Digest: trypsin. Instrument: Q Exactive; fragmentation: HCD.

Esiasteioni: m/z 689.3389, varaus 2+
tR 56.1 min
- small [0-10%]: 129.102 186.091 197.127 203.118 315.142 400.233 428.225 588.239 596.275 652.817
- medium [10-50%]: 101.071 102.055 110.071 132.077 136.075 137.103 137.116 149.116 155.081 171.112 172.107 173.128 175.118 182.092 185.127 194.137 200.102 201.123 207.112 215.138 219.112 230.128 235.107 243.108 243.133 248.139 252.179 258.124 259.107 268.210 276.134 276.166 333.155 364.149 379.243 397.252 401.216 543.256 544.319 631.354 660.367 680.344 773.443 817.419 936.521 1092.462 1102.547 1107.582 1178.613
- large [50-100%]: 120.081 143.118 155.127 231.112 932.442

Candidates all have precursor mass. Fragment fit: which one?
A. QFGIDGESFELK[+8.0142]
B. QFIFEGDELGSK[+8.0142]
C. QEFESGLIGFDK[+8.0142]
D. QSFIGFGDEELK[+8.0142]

Result: A, QFGIDGESFELK[+8.0142]. Compare the matched b and y ions: 10 for A, 3 for B, 1 for C and 4 for D.

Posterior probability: 0.90
Labelled peaks: 120.081: imm(F) | 932.442: y8 | 143.118: int. GI-CO | 155.127: y1 | 248.139: a2 | 137.116: y1-H2O | 817.419: y7 | 268.210: y2 | 631.354: y5 | 1102.547: y10 | 259.107: b2-NH3 | 101.071: a1 | 276.134: b2 | 543.256: b5-H2O | 171.112: int. GI | 1092.462: b10-H2O | 215.138: int. EL-CO | 397.252: y3 | 258.124: b2-H2O | 544.319: y4 | 333.155: b3 | 235.107: int. SF | 379.243: y3-H2O | 102.055: imm(E) | 364.149: int. ESF | 207.112: int. SF-CO | 243.133: int. EL | 315.142: b3-H2O | 428.225: b4-H2O